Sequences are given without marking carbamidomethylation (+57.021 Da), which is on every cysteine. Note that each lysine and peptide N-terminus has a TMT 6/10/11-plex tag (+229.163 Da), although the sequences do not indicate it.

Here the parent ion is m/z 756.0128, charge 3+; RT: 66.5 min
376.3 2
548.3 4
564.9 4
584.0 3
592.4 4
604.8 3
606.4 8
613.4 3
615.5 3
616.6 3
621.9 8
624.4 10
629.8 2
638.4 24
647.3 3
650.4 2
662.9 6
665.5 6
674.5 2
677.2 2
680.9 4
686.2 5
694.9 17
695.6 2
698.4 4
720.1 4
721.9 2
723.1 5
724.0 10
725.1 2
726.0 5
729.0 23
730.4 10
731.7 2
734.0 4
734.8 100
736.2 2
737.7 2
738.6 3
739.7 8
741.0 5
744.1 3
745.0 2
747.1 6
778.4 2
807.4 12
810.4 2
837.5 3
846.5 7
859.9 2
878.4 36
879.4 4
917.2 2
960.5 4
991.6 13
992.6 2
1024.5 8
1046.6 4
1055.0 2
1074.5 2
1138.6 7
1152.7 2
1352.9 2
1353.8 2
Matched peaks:
  548.3 y4
  647.3 y5
  807.4 y6
  878.4 y7
  991.6 y8
  564.9 y9²⁺
  621.9 y10²⁺
  650.4 b3
  778.4 b4
  1024.5 b6
  1138.6 b7
  638.4 b8²⁺
  694.9 b9²⁺
  730.4 b10²⁺
  810.4 b11²⁺
  859.9 b12²⁺
  1046.6 b15²⁺
  879.4 y7 M+1
  992.6 y8 M+1
Shortlist:
1. M(ox)LCQMDNHLACVNCVR: very strong, 98%
PTMs: oxidation on M1; Precursor error: +0.8 ppm; Backbone bonds with an ion: 10 of 15; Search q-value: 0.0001; Protein match: Protein HIRA (HIRA, P54198); Organism: Homo sapiens; Observed mass: 2265.017 Da; Order taken from the database: M1-C3, M5-D6, N13-V15

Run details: Sample source (organism): Homo sapiens. Sample details: run type: fraction series; strain: Jurkat; material: cells; health: T-cell acute lymphoblastic leukemia cell line; time: 4 hours; tmt channels: vehicle (DMSO) x3, ALV1 1 µM, ALV2 1 µM; fraction: 21. The protease here was trypsin. Peptides were fragmented with CID and the spectra were recorded on Orbitrap Fusion Lumos. Fragment tolerance: 0.5 m/z.